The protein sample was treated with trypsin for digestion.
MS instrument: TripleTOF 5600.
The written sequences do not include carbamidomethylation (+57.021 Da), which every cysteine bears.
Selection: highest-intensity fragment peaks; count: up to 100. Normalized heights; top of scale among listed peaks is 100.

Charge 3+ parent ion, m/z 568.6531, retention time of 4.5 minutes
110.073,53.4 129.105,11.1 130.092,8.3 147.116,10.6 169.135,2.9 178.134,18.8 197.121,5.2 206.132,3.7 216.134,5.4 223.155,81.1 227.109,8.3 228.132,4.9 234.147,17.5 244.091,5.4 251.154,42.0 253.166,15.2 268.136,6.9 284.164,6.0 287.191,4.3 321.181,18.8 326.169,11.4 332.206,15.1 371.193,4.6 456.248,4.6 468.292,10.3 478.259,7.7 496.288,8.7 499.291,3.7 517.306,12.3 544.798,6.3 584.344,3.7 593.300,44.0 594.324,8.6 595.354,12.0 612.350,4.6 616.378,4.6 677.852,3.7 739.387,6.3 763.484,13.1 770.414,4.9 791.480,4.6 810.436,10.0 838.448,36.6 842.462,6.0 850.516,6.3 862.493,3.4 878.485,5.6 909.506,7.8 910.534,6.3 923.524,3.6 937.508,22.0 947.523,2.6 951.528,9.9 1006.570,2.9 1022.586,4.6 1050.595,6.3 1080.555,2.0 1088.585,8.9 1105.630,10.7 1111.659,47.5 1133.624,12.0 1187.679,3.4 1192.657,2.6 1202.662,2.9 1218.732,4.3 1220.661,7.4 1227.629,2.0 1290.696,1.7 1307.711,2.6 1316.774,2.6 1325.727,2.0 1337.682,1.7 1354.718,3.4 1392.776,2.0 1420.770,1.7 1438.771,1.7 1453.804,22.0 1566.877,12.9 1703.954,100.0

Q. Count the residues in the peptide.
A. Residues: 15.

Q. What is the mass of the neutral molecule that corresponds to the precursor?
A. 1702.937 Da; that is (m/z − 1.00728) times 3.

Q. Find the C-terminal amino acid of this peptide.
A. That is lysine (K).

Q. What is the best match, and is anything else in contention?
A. HIVQDLRPEVPVSSK 0.99

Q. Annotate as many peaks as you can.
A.
mz,ion
110.073,imm H
147.116,y1
216.134,y2-H2O
223.155,a2
234.147,y2
251.154,b2
284.164,int. PVS
321.181,y3
326.169,int. PEV
332.206,b3-H2O
371.193,int. PVSS
456.248,int. IVQD
496.288,int. LRPE
499.291,y5-H2O
517.306,y5
544.798,b9^2+
593.300,b5
594.324,b10^2+
616.378,y6
770.414,b14-H2O^2+
842.462,y8
862.493,b7
1088.585,b9
1111.659,y10
1337.682,y12-NH3
1354.718,y12
1453.804,y13
1566.877,y14
1703.954,prec

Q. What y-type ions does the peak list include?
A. y1, y2, y3, y5, y6, y8, y10, y12, y13 and y14.

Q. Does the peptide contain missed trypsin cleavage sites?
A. No missed sites.